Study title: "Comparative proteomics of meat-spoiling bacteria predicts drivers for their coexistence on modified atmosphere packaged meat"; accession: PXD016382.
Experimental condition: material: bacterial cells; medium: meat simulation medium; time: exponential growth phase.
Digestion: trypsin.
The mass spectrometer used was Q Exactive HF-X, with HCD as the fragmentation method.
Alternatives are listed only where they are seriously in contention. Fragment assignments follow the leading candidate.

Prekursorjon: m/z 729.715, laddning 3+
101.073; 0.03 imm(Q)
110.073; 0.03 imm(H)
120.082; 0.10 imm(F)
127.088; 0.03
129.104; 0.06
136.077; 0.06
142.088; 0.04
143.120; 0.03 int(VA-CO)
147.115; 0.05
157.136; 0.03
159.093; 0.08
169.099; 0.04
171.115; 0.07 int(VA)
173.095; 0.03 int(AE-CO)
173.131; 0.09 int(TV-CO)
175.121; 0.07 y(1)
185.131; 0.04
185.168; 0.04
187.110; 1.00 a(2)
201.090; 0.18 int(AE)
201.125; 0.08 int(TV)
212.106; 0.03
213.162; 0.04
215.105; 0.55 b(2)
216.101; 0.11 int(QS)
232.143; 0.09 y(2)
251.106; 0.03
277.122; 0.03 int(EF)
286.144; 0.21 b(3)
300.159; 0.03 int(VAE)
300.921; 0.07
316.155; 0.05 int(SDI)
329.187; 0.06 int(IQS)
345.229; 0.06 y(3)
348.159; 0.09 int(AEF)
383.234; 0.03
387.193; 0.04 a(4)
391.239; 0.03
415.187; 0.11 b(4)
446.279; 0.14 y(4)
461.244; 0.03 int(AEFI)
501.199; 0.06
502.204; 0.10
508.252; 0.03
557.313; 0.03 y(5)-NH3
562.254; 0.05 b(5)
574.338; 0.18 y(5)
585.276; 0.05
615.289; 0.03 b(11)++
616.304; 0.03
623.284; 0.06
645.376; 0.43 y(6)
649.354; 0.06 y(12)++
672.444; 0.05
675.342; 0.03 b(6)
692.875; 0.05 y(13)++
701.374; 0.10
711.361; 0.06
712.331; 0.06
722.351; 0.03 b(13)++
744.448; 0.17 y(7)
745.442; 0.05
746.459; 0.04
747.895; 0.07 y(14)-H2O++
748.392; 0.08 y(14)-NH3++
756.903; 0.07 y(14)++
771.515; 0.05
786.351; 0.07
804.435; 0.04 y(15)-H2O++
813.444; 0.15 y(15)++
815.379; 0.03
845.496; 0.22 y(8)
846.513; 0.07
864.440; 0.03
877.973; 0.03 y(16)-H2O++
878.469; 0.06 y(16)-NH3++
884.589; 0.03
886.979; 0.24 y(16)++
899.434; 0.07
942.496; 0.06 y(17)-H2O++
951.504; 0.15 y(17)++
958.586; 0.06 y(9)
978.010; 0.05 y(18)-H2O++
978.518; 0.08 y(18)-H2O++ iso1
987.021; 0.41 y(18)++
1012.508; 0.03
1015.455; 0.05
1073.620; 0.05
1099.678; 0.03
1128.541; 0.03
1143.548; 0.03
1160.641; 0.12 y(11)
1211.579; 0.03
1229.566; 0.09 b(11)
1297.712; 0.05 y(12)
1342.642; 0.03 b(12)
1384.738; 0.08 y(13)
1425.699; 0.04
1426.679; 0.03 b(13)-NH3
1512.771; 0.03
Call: DVAEFIQSHSDITVAQTIGR 0.99
Mods: none; Calculated mass: 2186.0968 Da; Bonds covered: 17 of 19; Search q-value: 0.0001; Stretches of unproven order: D1-V2, S10-D11